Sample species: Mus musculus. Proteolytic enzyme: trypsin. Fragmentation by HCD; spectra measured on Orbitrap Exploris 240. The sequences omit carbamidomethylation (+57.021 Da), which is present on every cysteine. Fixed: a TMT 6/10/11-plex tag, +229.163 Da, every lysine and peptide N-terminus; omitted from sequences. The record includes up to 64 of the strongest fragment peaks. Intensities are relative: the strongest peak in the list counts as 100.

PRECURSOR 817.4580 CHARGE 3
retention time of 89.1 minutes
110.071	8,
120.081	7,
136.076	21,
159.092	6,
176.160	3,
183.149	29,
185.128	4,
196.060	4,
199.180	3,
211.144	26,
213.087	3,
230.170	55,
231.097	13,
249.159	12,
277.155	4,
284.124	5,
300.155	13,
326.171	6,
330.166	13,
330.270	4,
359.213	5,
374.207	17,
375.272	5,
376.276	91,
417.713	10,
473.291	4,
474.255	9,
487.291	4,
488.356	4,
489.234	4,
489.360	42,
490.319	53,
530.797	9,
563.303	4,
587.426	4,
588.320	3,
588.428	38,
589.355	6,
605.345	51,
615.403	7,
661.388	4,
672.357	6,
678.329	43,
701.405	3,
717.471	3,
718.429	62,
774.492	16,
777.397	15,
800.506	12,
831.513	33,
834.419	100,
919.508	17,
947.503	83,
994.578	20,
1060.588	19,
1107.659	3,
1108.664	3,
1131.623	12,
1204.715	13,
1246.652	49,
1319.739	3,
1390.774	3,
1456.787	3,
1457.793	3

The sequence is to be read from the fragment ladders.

From precursor m/z 817.4580 and charge 3+, the neutral mass comes to 2449.352 Da.

y ions, from the C-terminus, starting at water plus a proton (19.018):
y1 376.276: +357.258 = K(+229.16)
y2 490.319: +114.043 = N
y3 605.345: +115.026 = D
y4 718.429: +113.084 = L/I
y5 831.513: +113.084 = L/I
y6 994.578: +163.065 = Y
y7 1107.659: +113.081 = L/I
y8 1204.715: +97.056 = P
y9 1319.739: +115.024 = D
y10 1390.774: +71.035 = A
From the last y ion to the intact peptide (MH+): 1059.59 = an unassigned stretch

Reading from the N-terminal end, the b series starts at a proton (1.007):
b1 359.213: +358.206 = E with the terminal +229.16
b3 563.303: +204.090 = maybe F + G; order not shown
b4 678.329: +115.026 = D
b5 777.397: +99.068 = V
b6 834.419: +57.022 = G
b7 947.503: +113.084 = L/I
b8 1060.588: +113.085 = L/I
b9 1131.623: +71.035 = A
b10 1246.652: +115.029 = D
b12 1456.787: +210.135 = maybe L/I + P; order not shown

These singly charged ions give only part of the sequence: E(204.090 Da)DVGLLADPLYLLDNK. Mass does not tell L from I, so L stands for either.

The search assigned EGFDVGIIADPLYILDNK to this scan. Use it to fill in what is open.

GF weighs 204.090, for the gap of 204.090.
Peptide mass: 2449.351 Da (calculated).

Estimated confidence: 0.99
Assignments:
immonium F 120.081
immonium Y 136.076
int(PL-CO) 183.149
int(IA) 185.128
int(PL) 211.144
int(DP) 213.087
tag ion 230.170
int(LY-CO) 249.159
int(LY) 277.155
int(ADP) 284.124
int(IAD) 300.155
int(DPL) 326.171
b1+ 359.213
int(PLY) 374.207
y1+ 376.276
y2-NH3+ 473.291
int(PLYI) 487.291
int(DPLY) 489.234
y2+ 490.319
b3+ 563.303
y3-NH3+ 588.320
y3+ 605.345
b4+ 678.329
y4-NH3+ 701.405
y4+ 718.429
b5+ 777.397
y5+ 831.513
b6+ 834.419
a7+ 919.508
b7+ 947.503
y6+ 994.578
b8+ 1060.588
y7+ 1107.659
y7+ 13C 1108.664
b9+ 1131.623
y8+ 1204.715
b10+ 1246.652
y9+ 1319.739
y10+ 1390.774
b12+ 1456.787
b12+ 13C 1457.793